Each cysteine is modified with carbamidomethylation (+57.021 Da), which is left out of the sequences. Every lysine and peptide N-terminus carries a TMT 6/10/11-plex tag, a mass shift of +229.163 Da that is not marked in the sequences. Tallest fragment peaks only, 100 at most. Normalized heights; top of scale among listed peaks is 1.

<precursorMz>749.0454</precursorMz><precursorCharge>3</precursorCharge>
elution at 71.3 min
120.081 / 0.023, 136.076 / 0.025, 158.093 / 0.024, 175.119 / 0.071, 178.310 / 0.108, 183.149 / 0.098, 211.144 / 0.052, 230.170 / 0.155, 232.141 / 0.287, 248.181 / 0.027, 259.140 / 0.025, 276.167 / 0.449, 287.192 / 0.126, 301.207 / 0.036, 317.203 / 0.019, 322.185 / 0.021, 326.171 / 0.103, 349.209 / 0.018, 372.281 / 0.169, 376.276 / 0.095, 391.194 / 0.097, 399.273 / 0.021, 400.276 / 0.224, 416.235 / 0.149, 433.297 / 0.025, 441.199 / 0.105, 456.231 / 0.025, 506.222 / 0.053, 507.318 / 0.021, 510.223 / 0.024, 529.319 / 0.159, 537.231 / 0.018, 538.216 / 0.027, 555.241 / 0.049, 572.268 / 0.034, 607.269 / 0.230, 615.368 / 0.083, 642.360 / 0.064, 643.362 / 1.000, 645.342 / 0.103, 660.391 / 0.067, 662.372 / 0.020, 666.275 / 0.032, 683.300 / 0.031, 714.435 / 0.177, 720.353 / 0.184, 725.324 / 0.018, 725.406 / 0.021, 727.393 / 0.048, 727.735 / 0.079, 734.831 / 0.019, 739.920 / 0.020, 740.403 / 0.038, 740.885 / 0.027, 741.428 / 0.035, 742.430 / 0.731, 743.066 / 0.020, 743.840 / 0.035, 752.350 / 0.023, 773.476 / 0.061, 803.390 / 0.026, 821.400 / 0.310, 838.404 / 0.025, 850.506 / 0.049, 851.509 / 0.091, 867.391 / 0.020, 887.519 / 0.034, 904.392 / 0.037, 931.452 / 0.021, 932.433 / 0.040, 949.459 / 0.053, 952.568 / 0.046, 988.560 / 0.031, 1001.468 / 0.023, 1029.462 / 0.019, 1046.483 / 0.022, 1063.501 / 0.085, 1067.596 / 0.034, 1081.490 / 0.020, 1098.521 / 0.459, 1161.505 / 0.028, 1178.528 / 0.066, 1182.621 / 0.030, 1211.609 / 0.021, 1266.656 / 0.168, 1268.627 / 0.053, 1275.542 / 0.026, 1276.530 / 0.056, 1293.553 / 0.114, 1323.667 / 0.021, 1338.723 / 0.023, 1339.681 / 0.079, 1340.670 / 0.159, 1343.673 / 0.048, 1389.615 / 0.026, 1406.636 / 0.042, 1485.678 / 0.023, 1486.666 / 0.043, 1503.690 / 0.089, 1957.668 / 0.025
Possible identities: {"ADLNVPLDDNQTITDDTR": 0.99}
Elemental formula: C90[13C]4H154N25[15N]O37
Theoretical neutral mass: 2244.1073 Da
Explained intensity: 61%
Source protein: Phosphoglycerate kinase 1, chloroplastic (PGK1, Q9LD57)
Taxon: Arabidopsis thaliana
Neutral mass: 2244.114 Da
Residues whose order the peaks leave open: none
Peak identities: y1-NH3 at 158.093, y1 at 175.119, int(PL-CO) at 183.149, int(PL) at 211.144, tag ion at 230.170, y2-NH3 at 259.140, y2 at 276.167, b1 at 301.207, int(PLD) at 326.171, y3 at 391.194, b2 at 416.235, int(PLDD) at 441.199, y4 at 506.222, b3 at 529.319, int(PLDDN) at 555.241, y5 at 607.269, a4 at 615.368, b4 at 643.362, int(PLDDNQ) at 683.300, a5 at 714.435, y6 at 720.353, b5-NH3 at 725.406, b5 at 742.430, y13-NH3^2 at 743.840, y13^2 at 752.350, y7-H2O at 803.390, y7 at 821.400, y8-H2O at 931.452, y8-NH3 at 932.433, y8 at 949.459, b7 at 952.568, y9-NH3 at 1046.483, y9 at 1063.501, b8 at 1067.596, y10-NH3 at 1161.505, y10 at 1178.528, b9 at 1182.621, y11-H2O at 1275.542, y11-NH3 at 1276.530, y11 at 1293.553, y12-NH3 at 1389.615, y12 at 1406.636, y13-H2O at 1485.678, y13-NH3 at 1486.666, y13 at 1503.690
Probably mixed in: GIPYLNTYDGR, 2+, precursor 749.40. Ions: y2 at 232.141, b2 at 400.276, b4 at 660.391, y6 at 725.324, b5 at 773.476, y7 at 838.404, b6 at 887.519, y8 at 1001.468, y9 at 1098.521, y10 at 1211.609, b9 at 1266.656

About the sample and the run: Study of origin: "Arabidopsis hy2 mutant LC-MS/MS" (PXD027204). Material from Arabidopsis thaliana was analysed. The study asks how the phytochromobilin synthase gene HY2 takes part in the salt stress response of Arabidopsis. Seedlings of wild type (Col-4) and the hy2 mutant were treated with 200 mM NaCl or water (mock) for 5 h. Proteins were compared by TMT6-labelled quantitative proteomics with peptide pre-fractionation. Sample details: strain: Col-4; material: seedlings; genotype: wild type; medium: half-strength Murashige and Skoog, 1% sucrose, agar; fraction: 5. Digestion was done with trypsin. MS2 spectra: HCD, acquired on Orbitrap Fusion Lumos.